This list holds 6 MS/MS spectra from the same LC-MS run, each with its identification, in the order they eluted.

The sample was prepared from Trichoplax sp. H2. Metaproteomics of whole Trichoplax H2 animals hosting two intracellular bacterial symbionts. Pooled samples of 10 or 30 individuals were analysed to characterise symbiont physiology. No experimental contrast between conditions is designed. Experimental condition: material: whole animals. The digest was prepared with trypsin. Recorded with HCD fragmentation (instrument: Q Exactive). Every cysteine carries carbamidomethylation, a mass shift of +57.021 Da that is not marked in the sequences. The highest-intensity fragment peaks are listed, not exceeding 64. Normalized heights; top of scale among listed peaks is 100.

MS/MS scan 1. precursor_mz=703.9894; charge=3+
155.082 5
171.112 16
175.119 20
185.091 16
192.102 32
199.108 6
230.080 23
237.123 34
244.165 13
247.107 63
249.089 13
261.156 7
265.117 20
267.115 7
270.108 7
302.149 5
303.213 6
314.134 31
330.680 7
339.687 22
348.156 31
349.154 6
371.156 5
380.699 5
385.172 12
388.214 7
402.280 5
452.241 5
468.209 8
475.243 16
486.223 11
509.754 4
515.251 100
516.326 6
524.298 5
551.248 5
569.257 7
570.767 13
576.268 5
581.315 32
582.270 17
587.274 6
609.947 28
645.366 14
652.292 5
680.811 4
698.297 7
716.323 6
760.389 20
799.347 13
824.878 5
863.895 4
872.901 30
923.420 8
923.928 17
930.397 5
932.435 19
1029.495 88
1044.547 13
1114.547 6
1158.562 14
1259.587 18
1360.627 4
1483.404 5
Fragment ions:
175.12 y1 +R
303.21 y2 +K
402.28 y3 +V
516.33 y4 +N
645.37 y5 +E
760.39 y6 +D
380.70 y6²⁺
932.44 y8 +GD
1029.50 y9 +P
515.25 y9²⁺
1259.59 y11 +TE
1360.63 y12 +T
680.81 y12²⁺
872.90 y16²⁺
582.27 y16³⁺
923.42 y17²⁺ +T
265.12 b2 +YT
570.77 y10-H2O²⁺
863.90 y16-H2O²⁺
247.11 b2-H2O
348.16 b3-H2O
237.12 a2
155.08 int. PG
171.11 int. TP-CO
199.11 int. TP
270.11 int. PGD
314.13 int. PTD
385.17 int. PTDA
What it could be:
1) YTTPTDATTEPGDDENVKR (0.99)

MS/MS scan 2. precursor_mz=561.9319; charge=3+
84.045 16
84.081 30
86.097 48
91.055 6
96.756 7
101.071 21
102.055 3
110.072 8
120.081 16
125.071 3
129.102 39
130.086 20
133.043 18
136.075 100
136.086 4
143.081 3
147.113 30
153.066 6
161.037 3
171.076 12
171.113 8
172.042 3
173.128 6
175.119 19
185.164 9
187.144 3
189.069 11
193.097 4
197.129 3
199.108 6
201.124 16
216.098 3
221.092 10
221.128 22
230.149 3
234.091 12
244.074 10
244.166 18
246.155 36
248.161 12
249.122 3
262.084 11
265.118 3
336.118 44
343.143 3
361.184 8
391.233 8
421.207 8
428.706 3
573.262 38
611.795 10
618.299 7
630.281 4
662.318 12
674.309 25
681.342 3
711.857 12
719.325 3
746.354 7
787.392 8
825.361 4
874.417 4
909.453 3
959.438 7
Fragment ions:
147.11 y1 +K
248.16 y2 +T
611.80 y11²⁺
662.32 y12²⁺ +T
711.86 y13²⁺ +V
262.08 b2 +CT
129.10 y1-H2O
130.09 y1-NH3
230.15 y2-H2O
244.07 b2-H2O
343.14 b3-H2O
133.04 a1
234.09 a2
216.10 int. TGG
84.08 K-NH3 immonium
136.08 Y immonium
What it could be:
1) CTVTGGPRPDMTYTK (0.90)
Probably mixed in: YGDITPDDAR, 2+, precursor 561.75. Ions: y1 175.12, b2 221.09, y2 246.16, b3 336.12, y3 361.18, y5 573.26, y6 674.31, y7 787.39, y9 959.44

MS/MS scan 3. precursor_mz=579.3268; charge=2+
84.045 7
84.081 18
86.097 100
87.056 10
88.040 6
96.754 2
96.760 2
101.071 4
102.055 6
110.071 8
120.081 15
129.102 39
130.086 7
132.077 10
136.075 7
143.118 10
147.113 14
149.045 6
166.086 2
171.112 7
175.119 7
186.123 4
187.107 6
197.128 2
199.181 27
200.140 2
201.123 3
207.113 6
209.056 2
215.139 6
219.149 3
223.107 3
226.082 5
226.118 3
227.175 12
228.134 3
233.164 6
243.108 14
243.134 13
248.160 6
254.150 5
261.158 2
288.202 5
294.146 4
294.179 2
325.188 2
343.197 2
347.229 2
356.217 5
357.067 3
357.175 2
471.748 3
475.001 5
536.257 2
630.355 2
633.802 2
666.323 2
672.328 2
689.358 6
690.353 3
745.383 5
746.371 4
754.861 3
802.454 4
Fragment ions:
147.11 y1 +K
248.16 y2 +T
347.23 y3 +V
802.45 y7
243.11 b2 +NQ
129.10 y1-H2O
130.09 y1-NH3
226.08 b2-NH3
87.06 a1
357.18 int. IQD
84.05 Q-NH3 immonium
84.08 K-NH3 immonium
86.10 L/I immonium
88.04 D immonium
101.07 Q immonium
What it could be:
1) NQIQDIVVTK (0.90)

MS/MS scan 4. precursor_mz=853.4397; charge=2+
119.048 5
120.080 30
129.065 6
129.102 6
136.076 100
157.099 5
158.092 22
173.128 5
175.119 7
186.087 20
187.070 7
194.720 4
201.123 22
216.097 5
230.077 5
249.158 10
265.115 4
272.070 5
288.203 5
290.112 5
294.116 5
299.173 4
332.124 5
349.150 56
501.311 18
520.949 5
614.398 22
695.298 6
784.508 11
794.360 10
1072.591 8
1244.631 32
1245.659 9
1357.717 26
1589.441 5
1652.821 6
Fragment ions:
175.12 y1 +R
288.20 y2 +L
501.31 y4 +NV
614.40 y5 +I
784.51 y7 +GI
1072.59 y9 +CQ
1244.63 y11 +GD
1357.72 y12 +L
186.09 b2 +NA
349.15 b3 +Y
332.12 b3-NH3
158.09 a2
299.17 int. QGI
136.08 Y immonium
What it could be:
1) NAYLGDCQGIINVLR (0.99)

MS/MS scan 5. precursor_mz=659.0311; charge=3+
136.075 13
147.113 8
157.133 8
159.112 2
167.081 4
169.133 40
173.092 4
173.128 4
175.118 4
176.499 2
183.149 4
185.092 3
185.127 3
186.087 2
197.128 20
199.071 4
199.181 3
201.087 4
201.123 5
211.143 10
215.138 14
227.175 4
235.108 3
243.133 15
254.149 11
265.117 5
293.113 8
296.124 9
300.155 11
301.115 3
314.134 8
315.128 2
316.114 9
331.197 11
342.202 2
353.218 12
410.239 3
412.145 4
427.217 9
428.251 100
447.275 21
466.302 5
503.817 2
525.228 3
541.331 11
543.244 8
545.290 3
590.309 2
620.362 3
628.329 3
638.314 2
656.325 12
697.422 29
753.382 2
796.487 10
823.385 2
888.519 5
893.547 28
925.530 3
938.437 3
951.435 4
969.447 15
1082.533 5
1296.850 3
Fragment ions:
147.11 y1 +K
331.20 y3 +PS
428.25 y4 +P
541.33 y5 +I
697.42 y7 +GV
796.49 y8 +V
893.55 y9 +P
447.28 y9²⁺
503.82 y10²⁺ +L
243.13 b2 +LE
300.16 b3 +G
543.24 b5 +QD
656.33 b6 +L
753.38 b7 +P
969.45 b9 +SE
1082.53 b10 +L
410.24 y4-H2O
525.23 b5-H2O
638.31 b6-H2O
823.39 b8-NH3
951.44 b9-H2O
215.14 a2
628.33 a6
167.08 int. PS-H2O
169.13 int. PV-CO
183.15 int. LP-CO
185.09 int. PS
186.09 int. GQ
197.13 int. PV
211.14 int. LP
254.15 int. PVG
296.12 int. PSE-H2O
301.12 int. GQD
314.13 int. PSE
315.13 int. EGQ
353.22 int. PVGV
427.22 int. LPSE
466.30 int. PVGVI
What it could be:
1) LEGQDLPSELPVGVIPPSK (0.99)

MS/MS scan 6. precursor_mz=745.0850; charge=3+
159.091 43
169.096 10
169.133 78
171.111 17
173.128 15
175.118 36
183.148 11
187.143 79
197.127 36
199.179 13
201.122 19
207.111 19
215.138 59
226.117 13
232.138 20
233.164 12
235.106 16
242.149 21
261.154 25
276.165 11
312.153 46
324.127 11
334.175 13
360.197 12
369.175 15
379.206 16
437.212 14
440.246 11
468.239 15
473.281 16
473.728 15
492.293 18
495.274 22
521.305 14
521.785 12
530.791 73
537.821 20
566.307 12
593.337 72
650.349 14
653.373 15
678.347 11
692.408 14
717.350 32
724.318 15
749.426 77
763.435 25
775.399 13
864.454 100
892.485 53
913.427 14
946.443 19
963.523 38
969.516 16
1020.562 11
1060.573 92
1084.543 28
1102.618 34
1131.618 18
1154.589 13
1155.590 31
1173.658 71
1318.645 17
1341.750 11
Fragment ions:
175.12 y1 +R
232.14 y2 +G
379.21 y3 +F
492.29 y4 +L
593.34 y5 +T
692.41 y6 +V
749.43 y7 +G
864.45 y8 +D
963.52 y9 +V
1060.57 y10 +P
530.79 y10²⁺
1131.62 y11 +A
566.31 y11²⁺
1341.75 y13 +PI
215.14 b2 +TL
763.44 b7
892.49 b8 +E
495.27 b9²⁺ +P
1102.62 b10 +I
1173.66 b11 +A
521.79 y10-H2O²⁺
197.13 b2-H2O
187.14 a2
169.10 int. AP
171.11 int. LG
173.13 int. VT-CO
201.12 int. VT
242.15 int. IQ
312.15 int. PVD
324.13 int. GHE
369.18 int. PVDG
437.21 int. LGHE
What it could be:
1) TLIQLGHEPIAPVDGVTLFGR (0.99)